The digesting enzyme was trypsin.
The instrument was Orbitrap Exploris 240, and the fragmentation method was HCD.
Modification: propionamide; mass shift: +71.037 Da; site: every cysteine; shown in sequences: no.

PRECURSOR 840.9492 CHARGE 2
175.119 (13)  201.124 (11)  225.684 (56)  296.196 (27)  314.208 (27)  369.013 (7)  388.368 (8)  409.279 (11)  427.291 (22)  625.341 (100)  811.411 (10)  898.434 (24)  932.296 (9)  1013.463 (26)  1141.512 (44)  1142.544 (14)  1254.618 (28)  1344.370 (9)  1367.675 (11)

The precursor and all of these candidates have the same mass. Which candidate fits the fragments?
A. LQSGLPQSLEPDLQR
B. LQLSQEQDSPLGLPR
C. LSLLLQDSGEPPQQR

Option C, LSLLLQDSGEPPQQR.

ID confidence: 99%
Identified fragments:
| m/z | ion |
|---|---|
| 625.341 | y5 |
| 1141.512 | y10 |
| 1254.618 | y11 |
| 314.208 | b3 |
| 296.196 | b3-H2O |
| 1013.463 | y9 |
| 898.434 | y8 |
| 427.291 | b4 |
| 175.119 | y1 |
| 1367.675 | y12 |
| 201.124 | b2 |
| 409.279 | b4-H2O |
| 811.411 | y7 |